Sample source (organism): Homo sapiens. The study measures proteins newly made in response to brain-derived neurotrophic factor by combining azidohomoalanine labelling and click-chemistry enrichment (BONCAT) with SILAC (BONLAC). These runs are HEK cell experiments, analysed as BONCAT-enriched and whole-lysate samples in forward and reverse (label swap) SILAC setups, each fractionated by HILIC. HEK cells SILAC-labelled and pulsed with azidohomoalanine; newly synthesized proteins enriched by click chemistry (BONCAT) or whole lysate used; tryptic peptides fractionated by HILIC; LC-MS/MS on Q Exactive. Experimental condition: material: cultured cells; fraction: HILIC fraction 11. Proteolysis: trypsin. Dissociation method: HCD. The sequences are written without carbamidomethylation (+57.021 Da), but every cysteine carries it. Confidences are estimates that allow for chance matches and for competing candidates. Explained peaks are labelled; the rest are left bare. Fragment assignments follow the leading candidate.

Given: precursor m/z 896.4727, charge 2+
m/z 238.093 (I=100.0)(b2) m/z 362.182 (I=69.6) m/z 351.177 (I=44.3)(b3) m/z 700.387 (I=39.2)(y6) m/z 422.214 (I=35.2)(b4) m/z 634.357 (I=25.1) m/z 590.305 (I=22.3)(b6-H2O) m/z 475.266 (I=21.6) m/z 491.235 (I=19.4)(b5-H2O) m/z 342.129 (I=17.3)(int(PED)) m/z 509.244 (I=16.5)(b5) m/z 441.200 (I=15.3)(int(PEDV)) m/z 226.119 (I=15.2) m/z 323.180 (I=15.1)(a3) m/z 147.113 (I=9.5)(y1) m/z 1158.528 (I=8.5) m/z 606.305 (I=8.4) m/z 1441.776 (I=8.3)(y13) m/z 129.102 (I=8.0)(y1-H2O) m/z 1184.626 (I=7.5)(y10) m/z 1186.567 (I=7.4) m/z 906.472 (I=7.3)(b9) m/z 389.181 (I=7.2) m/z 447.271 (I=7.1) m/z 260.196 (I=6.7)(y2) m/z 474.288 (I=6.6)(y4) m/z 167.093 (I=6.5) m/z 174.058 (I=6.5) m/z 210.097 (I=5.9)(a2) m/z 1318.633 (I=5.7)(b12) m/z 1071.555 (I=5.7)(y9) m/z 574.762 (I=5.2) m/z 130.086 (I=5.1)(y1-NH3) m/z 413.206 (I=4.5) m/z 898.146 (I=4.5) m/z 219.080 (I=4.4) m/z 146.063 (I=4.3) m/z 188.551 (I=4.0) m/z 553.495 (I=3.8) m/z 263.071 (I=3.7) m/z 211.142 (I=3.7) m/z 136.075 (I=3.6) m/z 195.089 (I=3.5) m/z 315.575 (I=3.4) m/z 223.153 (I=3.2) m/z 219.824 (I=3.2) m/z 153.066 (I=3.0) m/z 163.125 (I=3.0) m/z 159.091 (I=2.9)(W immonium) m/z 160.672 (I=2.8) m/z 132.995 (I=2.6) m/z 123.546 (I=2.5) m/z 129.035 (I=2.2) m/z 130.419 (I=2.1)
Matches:
* [+43.0058]-GHIASVLNAWPEDVIK (confident)
Modifications: carbamylation on the N-terminus
Molecular formula: C81H126N22O24
Calculated monoisotopic mass: 1790.9315 Da
Mass error: -0.4 ppm
Share of listed intensity explained: 61%
Bonds covered: 11 of 15
Source protein: NADP-dependent malic enzyme (ME1, P48163)
Neutral mass: 1790.931 Da
Residues whose order the peaks leave open: G1-H2, N8-A9, P11-E12, D13-V14